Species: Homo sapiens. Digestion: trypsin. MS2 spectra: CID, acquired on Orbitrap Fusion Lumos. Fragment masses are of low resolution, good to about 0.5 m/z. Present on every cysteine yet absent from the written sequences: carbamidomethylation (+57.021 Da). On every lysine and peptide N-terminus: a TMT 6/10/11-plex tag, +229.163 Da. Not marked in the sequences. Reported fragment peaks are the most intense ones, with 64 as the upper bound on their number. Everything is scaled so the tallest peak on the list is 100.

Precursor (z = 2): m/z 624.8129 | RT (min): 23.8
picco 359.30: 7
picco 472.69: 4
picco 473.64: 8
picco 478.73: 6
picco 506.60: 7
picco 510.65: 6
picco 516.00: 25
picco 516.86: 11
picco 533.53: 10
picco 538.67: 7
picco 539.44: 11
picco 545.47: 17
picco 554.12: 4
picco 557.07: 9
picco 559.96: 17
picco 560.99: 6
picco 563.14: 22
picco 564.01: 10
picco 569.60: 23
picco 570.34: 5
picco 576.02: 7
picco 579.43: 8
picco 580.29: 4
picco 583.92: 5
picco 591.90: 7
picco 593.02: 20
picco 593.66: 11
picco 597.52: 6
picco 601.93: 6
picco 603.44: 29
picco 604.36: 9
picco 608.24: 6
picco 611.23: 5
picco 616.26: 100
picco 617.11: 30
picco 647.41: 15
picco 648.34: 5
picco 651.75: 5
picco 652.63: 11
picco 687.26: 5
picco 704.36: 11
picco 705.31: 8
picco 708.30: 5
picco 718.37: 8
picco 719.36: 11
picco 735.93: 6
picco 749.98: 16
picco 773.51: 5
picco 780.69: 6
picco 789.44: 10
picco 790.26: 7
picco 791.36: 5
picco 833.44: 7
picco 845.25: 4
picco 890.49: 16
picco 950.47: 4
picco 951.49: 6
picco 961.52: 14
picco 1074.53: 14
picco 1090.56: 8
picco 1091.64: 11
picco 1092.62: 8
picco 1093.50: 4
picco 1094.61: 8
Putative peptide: EGECQQLR [almost certain, 98%]
Elemental formula: C47[13C]4H86N15[15N]O18S | Precursor mass error: -1.5 ppm | Share of listed intensity explained: 25% | Source protein: FYVE and coiled-coil domain-containing protein 1 (FYCO1, Q9BQS8) | Residues: 706-713 | Taxon: Homo sapiens | Observed mass: 1247.611 Da | Order not fixed by the main ion series: G2-E3, C4-Q6
Interpreted peaks:
616.26,parent-H2O^2
545.47,b_3
890.49,y_7
1074.53,b_7
961.52,b_6
704.36,y_5
359.30,b_1